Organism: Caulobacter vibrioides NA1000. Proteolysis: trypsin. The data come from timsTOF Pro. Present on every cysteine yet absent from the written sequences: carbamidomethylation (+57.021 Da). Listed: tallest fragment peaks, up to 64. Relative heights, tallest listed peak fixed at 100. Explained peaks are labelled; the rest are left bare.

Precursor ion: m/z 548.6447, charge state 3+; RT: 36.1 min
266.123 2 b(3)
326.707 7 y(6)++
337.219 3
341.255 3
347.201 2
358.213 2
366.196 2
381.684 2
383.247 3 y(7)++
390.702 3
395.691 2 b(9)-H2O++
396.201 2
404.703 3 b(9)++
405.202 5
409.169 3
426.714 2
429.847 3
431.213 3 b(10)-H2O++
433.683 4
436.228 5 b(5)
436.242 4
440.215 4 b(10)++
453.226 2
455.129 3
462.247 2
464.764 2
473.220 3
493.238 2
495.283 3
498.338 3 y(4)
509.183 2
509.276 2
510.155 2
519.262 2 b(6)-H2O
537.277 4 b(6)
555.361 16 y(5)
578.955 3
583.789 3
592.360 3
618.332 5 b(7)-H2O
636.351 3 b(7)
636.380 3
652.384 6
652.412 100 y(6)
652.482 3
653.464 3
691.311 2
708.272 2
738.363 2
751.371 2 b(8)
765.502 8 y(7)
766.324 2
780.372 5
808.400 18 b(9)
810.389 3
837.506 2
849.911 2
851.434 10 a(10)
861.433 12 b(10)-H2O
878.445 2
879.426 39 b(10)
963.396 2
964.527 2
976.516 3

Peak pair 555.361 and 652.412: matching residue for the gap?
A difference of 97.051 is observed; it matches proline (P), residue mass 97.053.

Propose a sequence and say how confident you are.
AGHAVTVN[Deamidated]GAIPGPLIR (prob. 99%)

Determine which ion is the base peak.
The peak at m/z 652.412 belongs to y(6), i.e. the last 6 residues (PGPLIR), charge 1+.

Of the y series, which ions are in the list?
y4, y5, y6 and y7.

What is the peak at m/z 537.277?
m/z: 537.277 | Ion: b(6) | Description: the first 6 residues (AGHAVT), charge 1+